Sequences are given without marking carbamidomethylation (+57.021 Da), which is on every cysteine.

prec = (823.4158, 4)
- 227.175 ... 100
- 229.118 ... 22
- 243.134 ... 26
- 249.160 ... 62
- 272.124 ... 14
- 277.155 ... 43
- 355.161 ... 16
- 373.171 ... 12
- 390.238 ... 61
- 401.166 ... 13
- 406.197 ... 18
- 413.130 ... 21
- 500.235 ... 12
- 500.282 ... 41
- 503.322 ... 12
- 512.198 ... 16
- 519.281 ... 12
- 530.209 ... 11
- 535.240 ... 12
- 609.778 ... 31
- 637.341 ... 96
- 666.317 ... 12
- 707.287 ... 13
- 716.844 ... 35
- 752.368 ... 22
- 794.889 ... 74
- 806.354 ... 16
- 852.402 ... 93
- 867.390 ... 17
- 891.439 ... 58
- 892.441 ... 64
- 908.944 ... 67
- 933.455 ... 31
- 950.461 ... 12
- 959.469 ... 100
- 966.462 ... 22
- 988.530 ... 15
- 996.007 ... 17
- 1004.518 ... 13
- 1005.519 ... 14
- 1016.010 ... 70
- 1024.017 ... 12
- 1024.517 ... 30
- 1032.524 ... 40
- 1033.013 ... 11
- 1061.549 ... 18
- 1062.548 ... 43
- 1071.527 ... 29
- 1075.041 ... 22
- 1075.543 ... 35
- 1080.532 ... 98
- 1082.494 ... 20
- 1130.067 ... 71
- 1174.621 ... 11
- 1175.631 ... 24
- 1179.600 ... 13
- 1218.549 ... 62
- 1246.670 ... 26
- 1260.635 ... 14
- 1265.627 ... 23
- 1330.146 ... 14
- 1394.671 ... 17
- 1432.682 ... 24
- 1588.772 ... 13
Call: IIYLEEGDVVELTLDGVTIHDVDDHPVER
How sure: uncertain, 50%
Alternatives: IIYLEEGDVVEITLDGVTIHDVDDHPVER [uncertain, 50%]
Observed mass: 3289.634 Da
Fragment assignments (best match): 500.282 y4, 637.341 y5, 752.368 y6, 867.390 y7, 966.462 y8, 1218.549 y10, 609.778 y10(2+), 666.317 y11(2+), 1432.682 y12, 716.844 y12(2+), 1588.772 y14, 794.889 y14(2+), 852.402 y15(2+), 908.944 y16(2+), 959.469 y17(2+), 1016.010 y18(2+), 1080.532 y19(2+), 1130.067 y20(2+), 1179.600 y21(2+), 1265.627 y23(2+), 1330.146 y24(2+), 1394.671 y25(2+), 227.175 b2, 390.238 b3, 503.322 b4, 933.455 b8, 1032.524 b9, 1260.635 b11, 950.461 y17-H2O(2+), 1071.527 y19-H2O(2+), 229.118 internal VE, 249.160 internal IY-CO, 272.124 internal GDV, 277.155 internal IY, 373.171 internal DGVT, 401.166 internal EGDV, 406.197 internal YLE, 519.281 internal IYLE, 535.240 internal YLEE
Probable co-eluting peptide: ELGVALGLPPEMVYR, 2+, precursor 822.44. Ions: 243.134 b2, 891.439 y7, 1004.518 y8, 1061.549 y9, 1174.621 y10

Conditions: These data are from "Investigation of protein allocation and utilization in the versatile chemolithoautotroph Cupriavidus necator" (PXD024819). Sample from Cupriavidus necator H16. Recorded for this sample: strain: H16 (DSM 428); genome: GCA_000009285.2; material: whole cells; setting: chemostat steady state; medium: minimal medium, ammonium limitation (fructose carbon source); dilution rate: 0.20 per hour. The sample was digested using trypsin. The measurements used Q Exactive HF as the mass spectrometer and HCD for fragmentation.